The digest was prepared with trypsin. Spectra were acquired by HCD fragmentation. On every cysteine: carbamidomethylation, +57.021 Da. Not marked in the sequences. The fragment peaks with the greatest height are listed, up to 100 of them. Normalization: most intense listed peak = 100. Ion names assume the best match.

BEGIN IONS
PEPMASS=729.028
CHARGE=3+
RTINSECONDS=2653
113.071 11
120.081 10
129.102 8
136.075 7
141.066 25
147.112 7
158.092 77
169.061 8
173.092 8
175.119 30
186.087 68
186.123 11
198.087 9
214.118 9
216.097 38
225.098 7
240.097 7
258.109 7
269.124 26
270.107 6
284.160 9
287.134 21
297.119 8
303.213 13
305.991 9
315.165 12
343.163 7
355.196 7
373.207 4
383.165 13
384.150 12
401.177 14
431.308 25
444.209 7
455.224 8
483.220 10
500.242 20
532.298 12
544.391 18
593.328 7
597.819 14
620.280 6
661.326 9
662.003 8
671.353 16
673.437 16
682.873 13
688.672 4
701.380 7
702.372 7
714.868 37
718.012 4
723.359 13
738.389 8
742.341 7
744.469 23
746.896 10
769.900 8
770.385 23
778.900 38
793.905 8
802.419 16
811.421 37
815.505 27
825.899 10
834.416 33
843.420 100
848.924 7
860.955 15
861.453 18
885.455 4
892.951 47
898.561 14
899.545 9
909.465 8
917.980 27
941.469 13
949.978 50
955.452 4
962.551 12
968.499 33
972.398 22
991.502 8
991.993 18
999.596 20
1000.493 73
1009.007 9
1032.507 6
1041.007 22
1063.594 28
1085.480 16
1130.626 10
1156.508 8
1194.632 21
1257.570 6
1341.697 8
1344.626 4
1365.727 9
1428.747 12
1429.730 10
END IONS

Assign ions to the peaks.
175.119 (y1 +R) | 303.213 (y2 +K) | 431.308 (y3 +K) | 544.391 (y4 +I) | 673.437 (y5 +E) | 744.469 (y6 +A) | 815.505 (y7 +A) | 962.551 (y8 +M(+15.99)) | 1063.594 (y9 +T) | 532.298 (y9^2) | 1194.632 (y10 +M) | 597.819 (y10^2) | 1341.697 (y11 +F) | 671.353 (y11^2) | 714.868 (y12^2 +S) | 778.900 (y13^2 +Q) | 843.420 (y14^2 +E) | 892.951 (y15^2 +V) | 949.978 (y16^2 +N) | 1000.493 (y17^2 +T) | 186.087 (b2 +NA) | 287.134 (b3 +T) | 401.177 (b4 +N) | 500.242 (b5 +V) | 999.596 (y9-CH4SO) | 1130.626 (y10-CH4SO) | 682.873 (y12-CH4SO^2) | 746.896 (y13-CH4SO^2) | 769.900 (y13-H2O^2) | 770.385 (y13-NH3^2) | 811.421 (y14-CH4SO^2) | 834.416 (y14-H2O^2) | 860.955 (y15-CH4SO^2) | 917.980 (y16-CH4SO^2) | 941.469 (y16-NH3^2) | 968.499 (y17-CH4SO^2) | 991.502 (y17-H2O^2) | 991.993 (y17-NH3^2) | 169.061 (b2-NH3) | 269.124 (b3-H2O) | 270.107 (b3-NH3) | 383.165 (b4-H2O) | 384.150 (b4-NH3) | 483.220 (b5-NH3) | 158.092 (a2) | 723.359 (precursor-NH3^3) | 173.092 (internal AT) | 186.123 (internal NV-CO) | 198.087 (internal TN-H2O) | 214.118 (internal NV) | 216.097 (internal TN) | 240.097 (internal EQ-H2O) | 258.109 (internal EQ) | 315.165 (internal TNV) | 343.163 (internal NVE) | 444.209 (internal TNVE) | 120.081 (Imm-F) | 861.453 (y15-CH4SO^2+i)

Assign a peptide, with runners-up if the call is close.
NATNVEQSFMTM(+15.99)AAEIKKR
Chance of being right: 0.99

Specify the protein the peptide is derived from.
Ras-related protein Rab-1A (RAB1A, P62820), residues 157 to 175.

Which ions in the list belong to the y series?
y1, y2, y3, y4, y5, y6, y7, y8, y9, y10, y11, y12, y13, y14, y15, y16 and y17.